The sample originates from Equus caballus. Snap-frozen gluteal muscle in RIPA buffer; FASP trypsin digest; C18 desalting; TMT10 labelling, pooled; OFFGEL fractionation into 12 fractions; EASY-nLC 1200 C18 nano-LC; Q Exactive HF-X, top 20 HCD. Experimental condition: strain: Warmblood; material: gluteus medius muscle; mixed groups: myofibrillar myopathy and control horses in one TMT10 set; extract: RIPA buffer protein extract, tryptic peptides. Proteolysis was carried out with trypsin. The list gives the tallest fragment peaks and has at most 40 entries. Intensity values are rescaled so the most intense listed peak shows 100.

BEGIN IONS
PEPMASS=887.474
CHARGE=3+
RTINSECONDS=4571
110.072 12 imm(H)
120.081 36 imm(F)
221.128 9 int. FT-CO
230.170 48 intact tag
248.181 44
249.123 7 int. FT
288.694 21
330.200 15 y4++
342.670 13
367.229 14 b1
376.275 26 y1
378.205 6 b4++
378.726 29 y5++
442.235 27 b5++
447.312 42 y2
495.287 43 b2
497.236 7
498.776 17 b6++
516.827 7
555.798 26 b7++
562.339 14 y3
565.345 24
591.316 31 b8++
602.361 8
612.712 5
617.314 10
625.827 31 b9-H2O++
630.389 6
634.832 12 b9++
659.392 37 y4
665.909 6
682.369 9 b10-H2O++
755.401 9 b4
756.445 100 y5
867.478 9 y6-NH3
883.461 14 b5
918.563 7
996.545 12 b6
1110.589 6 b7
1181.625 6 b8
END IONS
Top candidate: [TMT6plex]-HQPYQLNASLFTFQPPDAK[TMT6plex]
P(correct): 99%
PTMs: a TMT 6/10/11-plex tag on the N-terminus and a TMT 6/10/11-plex tag on K19
Molecular formula: C118[13C]8H188N28[15N]2O33
Calculated monoisotopic mass: 2659.4164 Da
Share of listed intensity explained: 80%
Protein's organism: Equus caballus
Neutral mass: 2659.400 Da
Stretches of unproven order: P3-Y4, L10-Q14